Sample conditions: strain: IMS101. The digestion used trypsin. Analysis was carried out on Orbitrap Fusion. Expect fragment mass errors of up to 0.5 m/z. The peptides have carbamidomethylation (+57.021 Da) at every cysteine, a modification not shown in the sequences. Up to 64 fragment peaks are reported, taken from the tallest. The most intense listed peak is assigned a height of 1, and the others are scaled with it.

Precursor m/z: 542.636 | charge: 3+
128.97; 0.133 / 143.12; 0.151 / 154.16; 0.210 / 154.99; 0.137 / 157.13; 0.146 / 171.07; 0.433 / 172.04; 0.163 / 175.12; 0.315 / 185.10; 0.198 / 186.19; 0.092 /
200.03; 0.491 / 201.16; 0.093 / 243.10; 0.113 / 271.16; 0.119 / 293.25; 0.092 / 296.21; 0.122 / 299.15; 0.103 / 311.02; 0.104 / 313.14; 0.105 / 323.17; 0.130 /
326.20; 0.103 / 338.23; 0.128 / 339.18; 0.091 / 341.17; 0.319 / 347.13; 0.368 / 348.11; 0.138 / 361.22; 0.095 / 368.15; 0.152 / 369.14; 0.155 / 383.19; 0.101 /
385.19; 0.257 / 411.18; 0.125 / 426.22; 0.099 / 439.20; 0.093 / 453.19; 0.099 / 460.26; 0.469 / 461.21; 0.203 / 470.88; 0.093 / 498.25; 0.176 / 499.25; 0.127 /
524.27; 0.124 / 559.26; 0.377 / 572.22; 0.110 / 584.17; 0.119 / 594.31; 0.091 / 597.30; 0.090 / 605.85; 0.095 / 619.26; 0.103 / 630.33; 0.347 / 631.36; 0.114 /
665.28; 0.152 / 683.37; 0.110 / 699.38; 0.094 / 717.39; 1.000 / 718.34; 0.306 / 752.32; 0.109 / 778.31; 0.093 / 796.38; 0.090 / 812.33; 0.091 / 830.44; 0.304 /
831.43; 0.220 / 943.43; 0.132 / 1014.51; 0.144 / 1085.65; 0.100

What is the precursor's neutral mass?
Neutral mass = 3 × (m/z − 1.00728) = 1624.886 Da.

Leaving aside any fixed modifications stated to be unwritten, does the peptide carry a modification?
No, none to report.

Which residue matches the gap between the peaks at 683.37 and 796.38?
Between the peaks lies a gap of 113.01, matching leucine or isoleucine (L/I), for which the residue mass is 113.08.

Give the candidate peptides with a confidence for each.
- GAAVGGGAAALLSAVLGDR, near certain

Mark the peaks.
y7 (717.39), b3 (200.03), y4 (460.26), y5 (559.26), y3 (347.13), y6 (630.33), y1 (175.12), y7 isotope (718.34), y8 (830.44), a6 (385.19), b10-H2O (665.28), y1-H2O (157.13), y10 (1014.51), b2 (128.97), y9 (943.43), y6 isotope (631.36), b10 (683.37), b4 (299.15), y11 (1085.65), y7-H2O (699.38), b9-H2O (594.31), b11 (796.38)

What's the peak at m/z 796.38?
The peak at m/z 796.38 is b11: the first 11 residues (GAAVGGGAAAL), charge 1+.

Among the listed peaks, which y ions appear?
y1, y3, y4, y5, y6, y7, y8, y9, y10 and y11.

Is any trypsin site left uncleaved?
Count: 0.